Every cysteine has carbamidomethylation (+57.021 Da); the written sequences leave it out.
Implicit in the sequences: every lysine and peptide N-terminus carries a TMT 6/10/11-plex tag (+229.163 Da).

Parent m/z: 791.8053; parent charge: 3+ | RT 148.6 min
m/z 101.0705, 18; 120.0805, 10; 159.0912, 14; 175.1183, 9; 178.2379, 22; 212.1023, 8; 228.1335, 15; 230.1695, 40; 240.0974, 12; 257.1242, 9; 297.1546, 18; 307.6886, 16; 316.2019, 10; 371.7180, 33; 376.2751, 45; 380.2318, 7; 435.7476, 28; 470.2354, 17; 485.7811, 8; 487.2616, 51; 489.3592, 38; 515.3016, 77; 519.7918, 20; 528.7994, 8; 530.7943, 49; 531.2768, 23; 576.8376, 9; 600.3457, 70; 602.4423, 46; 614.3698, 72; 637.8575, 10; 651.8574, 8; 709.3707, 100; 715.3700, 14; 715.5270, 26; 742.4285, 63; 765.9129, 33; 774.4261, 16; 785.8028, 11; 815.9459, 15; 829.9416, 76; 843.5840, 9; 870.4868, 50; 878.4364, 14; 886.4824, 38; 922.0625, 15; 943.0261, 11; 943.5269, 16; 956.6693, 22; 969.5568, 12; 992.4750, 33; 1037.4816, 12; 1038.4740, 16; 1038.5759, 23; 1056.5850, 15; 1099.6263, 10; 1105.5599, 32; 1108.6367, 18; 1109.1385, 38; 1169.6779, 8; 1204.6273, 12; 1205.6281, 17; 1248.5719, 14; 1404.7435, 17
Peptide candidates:
- WDGKDLEDLQILIK (near certain)
Modified residues: only the fixed ones; Formula: C101[13C]12H184N21[15N]3O30; Mass error: +0.7 ppm; Matched intensity: 39%; Backbone bonds with an ion: 9 of 13; Protein: Aconitate hydratase, mitochondrial (ACO2, A0ABI8ADN6); Protein positions: 581-594; Species: Felis catus; Order not fixed by the main ion series: W1-D2, G3-D5, L6-E7
Annotated peaks:
709.3707  b8²⁺
829.9416  b10²⁺
530.7943  b5²⁺
602.4423  y3
376.2751  y1
230.1695  intact tag
886.4824  b11²⁺
489.3592  y2
765.9129  b9²⁺
715.5270  y4
531.2768  b2
956.6693  y6
101.0705  Q immonium
943.5269  b12²⁺ iso1
922.0625  y12²⁺
159.0912  W immonium
943.0261  b12²⁺
785.8028  precursor-H2O³⁺
843.5840  y5
651.8574  b7²⁺

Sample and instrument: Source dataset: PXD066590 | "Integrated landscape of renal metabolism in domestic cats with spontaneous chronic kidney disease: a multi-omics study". In terms of species, the sample is from Felis catus. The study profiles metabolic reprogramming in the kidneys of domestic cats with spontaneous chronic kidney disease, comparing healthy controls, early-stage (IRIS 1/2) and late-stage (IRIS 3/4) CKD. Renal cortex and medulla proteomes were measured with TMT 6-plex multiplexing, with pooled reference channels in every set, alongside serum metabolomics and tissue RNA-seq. Conditions of this sample: material: kidney cortex. Proteins were digested with trypsin. MS instrument: Orbitrap Fusion Lumos.